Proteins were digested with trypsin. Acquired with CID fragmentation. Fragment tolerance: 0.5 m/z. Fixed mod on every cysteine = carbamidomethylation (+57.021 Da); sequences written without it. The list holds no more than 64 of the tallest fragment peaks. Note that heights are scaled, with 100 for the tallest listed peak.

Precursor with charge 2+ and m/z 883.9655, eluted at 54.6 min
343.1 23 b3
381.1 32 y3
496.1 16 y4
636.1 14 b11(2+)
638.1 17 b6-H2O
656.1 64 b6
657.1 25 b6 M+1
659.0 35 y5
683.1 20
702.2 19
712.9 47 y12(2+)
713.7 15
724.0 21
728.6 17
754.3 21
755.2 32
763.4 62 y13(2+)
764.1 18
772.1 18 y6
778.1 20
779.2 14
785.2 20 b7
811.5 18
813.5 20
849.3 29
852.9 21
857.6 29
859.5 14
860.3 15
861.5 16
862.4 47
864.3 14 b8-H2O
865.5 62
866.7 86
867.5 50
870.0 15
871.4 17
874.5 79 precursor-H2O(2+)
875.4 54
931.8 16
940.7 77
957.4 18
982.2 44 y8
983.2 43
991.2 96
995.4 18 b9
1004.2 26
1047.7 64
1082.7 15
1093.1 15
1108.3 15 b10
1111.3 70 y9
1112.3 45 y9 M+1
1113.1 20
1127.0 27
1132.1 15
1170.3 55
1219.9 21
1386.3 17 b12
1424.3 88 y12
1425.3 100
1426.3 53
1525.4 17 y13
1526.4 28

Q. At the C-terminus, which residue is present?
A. The residue is lysine (K).

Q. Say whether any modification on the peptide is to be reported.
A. No, none.

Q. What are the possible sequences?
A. KLTPTDEPLLYDSFK
Confidence in the match: 99%